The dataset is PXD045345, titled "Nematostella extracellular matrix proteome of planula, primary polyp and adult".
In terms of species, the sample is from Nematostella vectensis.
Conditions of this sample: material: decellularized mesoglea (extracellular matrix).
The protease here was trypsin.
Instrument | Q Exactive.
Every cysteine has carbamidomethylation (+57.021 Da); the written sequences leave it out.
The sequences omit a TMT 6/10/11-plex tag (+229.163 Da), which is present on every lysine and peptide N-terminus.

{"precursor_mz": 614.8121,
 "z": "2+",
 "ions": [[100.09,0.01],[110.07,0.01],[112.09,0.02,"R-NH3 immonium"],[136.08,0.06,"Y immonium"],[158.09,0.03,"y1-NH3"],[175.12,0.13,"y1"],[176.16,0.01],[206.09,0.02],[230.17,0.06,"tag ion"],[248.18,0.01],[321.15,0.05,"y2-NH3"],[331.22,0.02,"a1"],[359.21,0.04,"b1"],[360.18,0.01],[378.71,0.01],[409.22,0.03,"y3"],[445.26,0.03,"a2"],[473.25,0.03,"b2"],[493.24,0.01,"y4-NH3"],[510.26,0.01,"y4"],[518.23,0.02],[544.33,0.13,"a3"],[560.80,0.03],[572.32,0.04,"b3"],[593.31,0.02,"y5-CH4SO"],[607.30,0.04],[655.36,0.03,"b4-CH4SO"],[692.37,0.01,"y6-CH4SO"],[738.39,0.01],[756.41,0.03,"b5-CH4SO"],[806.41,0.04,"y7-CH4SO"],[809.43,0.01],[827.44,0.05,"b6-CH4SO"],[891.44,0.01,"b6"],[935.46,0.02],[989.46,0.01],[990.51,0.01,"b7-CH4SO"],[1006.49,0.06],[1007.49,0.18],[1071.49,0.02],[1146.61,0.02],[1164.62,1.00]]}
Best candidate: ENVM(ox)TAYR
Confidence in the match: 0.99
Other possibilities: none found
PTMs: oxidation on M4 | Protein: VWFA domain-containing protein (NEMVEDRAFT_v1g207953, A7S7E3) | Taxon: Nematostella vectensis | Order not shown by the fragments: none